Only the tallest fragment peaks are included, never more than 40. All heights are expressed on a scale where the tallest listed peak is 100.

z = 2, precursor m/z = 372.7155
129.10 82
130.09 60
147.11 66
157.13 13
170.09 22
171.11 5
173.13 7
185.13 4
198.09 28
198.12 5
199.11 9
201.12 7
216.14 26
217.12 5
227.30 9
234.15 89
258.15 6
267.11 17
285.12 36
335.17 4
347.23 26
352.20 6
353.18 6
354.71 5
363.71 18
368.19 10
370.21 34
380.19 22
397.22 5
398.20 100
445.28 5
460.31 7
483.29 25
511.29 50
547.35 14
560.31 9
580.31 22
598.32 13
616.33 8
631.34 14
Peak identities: 129.10 is y1-H2O+, 130.09 is y1-NH3+, 147.11 is y1+, 170.09 is a2+, 173.13 is int(SL-CO), 198.09 is b2+, 201.12 is int(SL), 216.14 is y2-H2O+, 217.12 is y2-NH3+, 234.15 is y2+, 267.11 is b3-H2O+, 285.12 is b3+, 347.23 is y3+, 363.71 is p-H2O++, 370.21 is a4+, 380.19 is b4-H2O+, 398.20 is b4+, 460.31 is y4+, 483.29 is a5+, 511.29 is b5+, 547.35 is y5+, 580.31 is b6-H2O+, 598.32 is b6+
Proposed peptide: QS[Dehydrated]SLLSK (85%); alternatively something unlisted (15%)
Mods: dehydration on S2; Formula: C32H57N9O11; Calculated monoisotopic mass: 743.4178 Da; Share of listed intensity explained: 86%; Cleavages seen: 5 of 6; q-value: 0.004; Stretches of unproven order: Q1-S2

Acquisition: The sample was prepared from Arabidopsis thaliana. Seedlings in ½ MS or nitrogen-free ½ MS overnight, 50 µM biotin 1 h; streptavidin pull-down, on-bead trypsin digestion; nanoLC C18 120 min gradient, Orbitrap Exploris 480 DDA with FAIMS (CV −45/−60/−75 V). The sample: strain: Col-0; material: seedlings, 7-day-old; extract: streptavidin pull-down of biotinylated proteins, on-bead trypsin digest. Proteins were cut into peptides with trypsin. The instrument in this experiment was Orbitrap Exploris 480; ions were fragmented by HCD.